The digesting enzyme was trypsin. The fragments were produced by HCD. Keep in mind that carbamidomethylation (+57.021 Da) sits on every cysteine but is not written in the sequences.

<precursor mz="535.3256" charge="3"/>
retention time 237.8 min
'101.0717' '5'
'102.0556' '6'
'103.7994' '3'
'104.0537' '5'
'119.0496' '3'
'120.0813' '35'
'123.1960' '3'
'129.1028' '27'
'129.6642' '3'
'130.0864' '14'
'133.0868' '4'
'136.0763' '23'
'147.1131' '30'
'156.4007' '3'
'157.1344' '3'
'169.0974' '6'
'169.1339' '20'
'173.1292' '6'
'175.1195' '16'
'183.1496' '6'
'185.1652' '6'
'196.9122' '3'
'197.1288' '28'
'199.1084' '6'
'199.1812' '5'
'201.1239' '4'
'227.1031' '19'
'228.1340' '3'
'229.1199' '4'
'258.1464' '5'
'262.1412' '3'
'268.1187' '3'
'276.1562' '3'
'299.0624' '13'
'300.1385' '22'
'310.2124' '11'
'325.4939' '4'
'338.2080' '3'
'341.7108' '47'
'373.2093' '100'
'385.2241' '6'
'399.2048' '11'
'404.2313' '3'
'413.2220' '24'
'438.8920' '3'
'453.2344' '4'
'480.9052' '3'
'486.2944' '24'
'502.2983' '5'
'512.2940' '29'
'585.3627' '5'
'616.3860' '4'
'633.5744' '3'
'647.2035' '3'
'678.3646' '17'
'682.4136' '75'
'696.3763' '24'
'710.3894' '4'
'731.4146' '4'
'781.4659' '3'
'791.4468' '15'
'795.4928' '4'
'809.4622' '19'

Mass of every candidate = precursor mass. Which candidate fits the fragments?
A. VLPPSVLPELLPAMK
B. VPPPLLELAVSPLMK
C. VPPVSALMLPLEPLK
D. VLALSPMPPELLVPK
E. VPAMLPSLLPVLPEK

Best fit: E
A count of matched b and y ions gives 2 for A, 2 for B, 3 for C, 4 for D and 13 for E.

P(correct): 99%
Ion assignments: imm. E at 102.06, imm. M at 104.05, y1-H2O at 129.10, y1-NH3 at 130.09, y1 at 147.11, internal-PA at 169.10, a2 at 169.13, internal-SL-CO at 173.13, b2 at 197.13, internal-PE-CO at 199.11, internal-SL at 201.12, internal-PE at 227.10, y2-H2O at 258.15, y2 at 276.16, internal-PAM at 300.14, internal-LPV at 310.21, y6²⁺ at 341.71, y3 at 373.21, b4 at 399.20, internal-PAML at 413.22, y4 at 486.29, y14³⁺ at 502.30, b5 at 512.29, y5 at 585.36, b7-H2O at 678.36, y6 at 682.41, b7 at 696.38, a8 at 781.47, b8-H2O at 791.45, y7 at 795.49, b8 at 809.46